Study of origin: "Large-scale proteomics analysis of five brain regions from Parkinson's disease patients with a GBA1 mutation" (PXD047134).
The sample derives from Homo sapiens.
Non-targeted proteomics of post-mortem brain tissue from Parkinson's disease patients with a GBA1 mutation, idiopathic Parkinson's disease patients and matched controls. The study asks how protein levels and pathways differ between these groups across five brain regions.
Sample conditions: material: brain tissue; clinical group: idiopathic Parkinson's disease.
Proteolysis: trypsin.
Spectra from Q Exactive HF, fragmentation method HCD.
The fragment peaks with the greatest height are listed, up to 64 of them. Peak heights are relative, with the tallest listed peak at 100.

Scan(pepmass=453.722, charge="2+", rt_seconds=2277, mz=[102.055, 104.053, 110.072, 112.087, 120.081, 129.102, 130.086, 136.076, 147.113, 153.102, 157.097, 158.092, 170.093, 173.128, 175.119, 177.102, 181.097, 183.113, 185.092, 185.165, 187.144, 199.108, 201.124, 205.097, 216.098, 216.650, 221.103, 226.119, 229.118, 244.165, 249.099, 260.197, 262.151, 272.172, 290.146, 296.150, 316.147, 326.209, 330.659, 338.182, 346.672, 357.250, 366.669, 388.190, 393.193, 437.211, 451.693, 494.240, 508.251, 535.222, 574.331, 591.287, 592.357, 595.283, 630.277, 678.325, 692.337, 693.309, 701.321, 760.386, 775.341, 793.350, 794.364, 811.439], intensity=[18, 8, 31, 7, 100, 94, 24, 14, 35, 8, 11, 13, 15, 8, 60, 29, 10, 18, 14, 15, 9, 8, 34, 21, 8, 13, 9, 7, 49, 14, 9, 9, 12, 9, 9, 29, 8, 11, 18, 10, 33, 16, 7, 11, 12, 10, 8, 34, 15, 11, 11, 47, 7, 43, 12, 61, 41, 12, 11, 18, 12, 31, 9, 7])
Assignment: LDSPTMSR
Estimated probability: 99%
Lower-ranked matches: nothing close
Calculated mass: 905.4277 Da; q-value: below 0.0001; Taxon: Homo sapiens; Neutral mass: 905.429 Da; Order taken from the database: none
Peak identities:
104.05  imm M
112.09  imm R-NH3
158.09  y1-NH3
175.12  y1
201.12  a2
229.12  b2
262.15  y2
296.15  y5 2+
316.15  b3
330.66  y6-H2O 2+
393.19  y3
494.24  y4
591.29  y5
678.33  y6
775.34  y7-H2O
793.35  y7
Looks chimeric with: GGTPSAFDR, 2+, precursor 454.22. Ions: b3 216.10, y2 290.15, y3 437.21, y4 508.25, y5 595.28, y6 692.34